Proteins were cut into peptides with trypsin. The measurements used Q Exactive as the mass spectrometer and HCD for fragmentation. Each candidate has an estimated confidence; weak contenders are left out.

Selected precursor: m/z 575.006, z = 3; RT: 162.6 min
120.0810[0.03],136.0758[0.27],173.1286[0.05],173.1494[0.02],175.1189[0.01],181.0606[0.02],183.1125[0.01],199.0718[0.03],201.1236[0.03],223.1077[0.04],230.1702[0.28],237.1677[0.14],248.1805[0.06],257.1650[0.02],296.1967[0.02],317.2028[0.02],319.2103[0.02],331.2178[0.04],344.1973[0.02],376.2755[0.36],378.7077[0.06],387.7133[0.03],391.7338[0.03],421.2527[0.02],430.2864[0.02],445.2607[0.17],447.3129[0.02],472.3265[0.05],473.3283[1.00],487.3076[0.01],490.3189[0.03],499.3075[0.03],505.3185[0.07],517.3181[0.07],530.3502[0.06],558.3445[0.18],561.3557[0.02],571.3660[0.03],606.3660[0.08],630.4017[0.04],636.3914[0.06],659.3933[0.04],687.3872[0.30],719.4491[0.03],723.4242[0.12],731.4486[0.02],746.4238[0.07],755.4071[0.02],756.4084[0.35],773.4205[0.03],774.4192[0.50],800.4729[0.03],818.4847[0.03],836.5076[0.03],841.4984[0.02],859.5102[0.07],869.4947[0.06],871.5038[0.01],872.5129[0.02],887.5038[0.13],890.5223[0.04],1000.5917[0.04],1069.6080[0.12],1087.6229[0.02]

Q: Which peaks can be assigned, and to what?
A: 376.2755 [y1 +K[TMT6plex]], 473.3283 [y2 +P], 237.1677 [y2 2+], 636.3914 [y3 +Y], 723.4242 [y4 +S], 836.5076 [y5 +L], 331.2178 [b1 +[TMT6plex]-T], 445.2607 [b2 +N], 558.3445 [b3 +L], 687.3872 [b4 +E], 774.4192 [b5 +S], 887.5038 [b6 +I], 1000.5917 [b7 +L], 1087.6229 [b8 +S], 756.4084 [b5-H2O], 869.4947 [b6-H2O], 1069.6080 [b8-H2O], 530.3502 [a3], 659.3933 [a4], 746.4238 [a5], 859.5102 [a6], 173.1286 [internal-SI-CO], 183.1125 [internal-SI-H2O], 201.1236 [internal-SI], 136.0758 [Y immonium], 230.1702 [intact tag]

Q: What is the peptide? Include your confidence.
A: [TMT6plex]-TNLESILSYPK[TMT6plex]
Estimated confidence: 99%
Further peaks fit a co-eluting peptide: [TMT6plex]-SISITSALLTEK[TMT6plex] [z=3] - 430.2864 [b2], 505.3185 [y2], 517.3181 [b3], 606.3660 [y3], 630.4017 [b4], 719.4491 [y4], 731.4486 [b5], 818.4847 [b6]